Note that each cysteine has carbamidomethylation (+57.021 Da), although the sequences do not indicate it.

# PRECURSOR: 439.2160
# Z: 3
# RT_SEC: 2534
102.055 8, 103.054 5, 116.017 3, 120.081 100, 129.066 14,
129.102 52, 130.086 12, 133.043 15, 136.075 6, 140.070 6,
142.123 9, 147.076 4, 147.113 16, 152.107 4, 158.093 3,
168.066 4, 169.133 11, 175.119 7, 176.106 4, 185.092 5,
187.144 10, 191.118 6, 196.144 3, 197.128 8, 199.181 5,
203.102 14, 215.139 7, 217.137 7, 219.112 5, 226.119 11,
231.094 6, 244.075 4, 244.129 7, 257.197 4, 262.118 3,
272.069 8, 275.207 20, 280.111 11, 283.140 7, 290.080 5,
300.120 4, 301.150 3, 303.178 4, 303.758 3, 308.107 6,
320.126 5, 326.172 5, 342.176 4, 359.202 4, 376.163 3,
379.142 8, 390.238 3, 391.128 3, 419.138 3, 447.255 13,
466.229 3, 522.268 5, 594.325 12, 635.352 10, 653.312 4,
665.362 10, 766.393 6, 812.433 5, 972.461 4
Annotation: 147.113 is y1 +K, 275.207 is y2 +K, 390.238 is y3 +D, 447.255 is y4 +G, 594.325 is y5 +F, 665.362 is y6 +A, 812.433 is y7 +F, 972.461 is y8 +C, 215.139 is b2 +LT, 129.102 is y1-H2O, 130.086 is y1-NH3, 257.197 is y2-H2O, 197.128 is b2-H2O, 326.172 is b3-H2O, 187.144 is a2, 301.150 is int. GDK, 320.126 is int. FGD, 379.142 is int. CFA, 391.128 is int. TEC, 102.055 is imm. E, 120.081 is imm. F, 133.043 is imm. C(cam)
Proposed peptide: LTECFAFGDKK (0.99)
Modified residues: only the fixed ones; Error: -1.3 ppm; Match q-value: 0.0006; Measured neutral mass: 1314.626 Da; Order taken from the database: L1-T2

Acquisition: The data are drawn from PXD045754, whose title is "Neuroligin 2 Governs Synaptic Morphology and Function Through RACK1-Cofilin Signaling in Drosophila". The sample analysed here came from Drosophila melanogaster. The study asks how Drosophila Neuroligin 2 (DNlg2) controls F-actin assembly at the neuromuscular junction. Mass spectrometry was used to find DNlg2-interacting proteins. One experiment used GFP-Trap pull-down of EGFP-tagged DNlg2 against a GFP-only control. The other used GST pull-downs of the extracellular and intracellular DNlg2 fragments incubated with adult fly head lysate. Conditions of this sample: extract: affinity pull-down. Digest: trypsin. Acquisition: HCD on Q Exactive.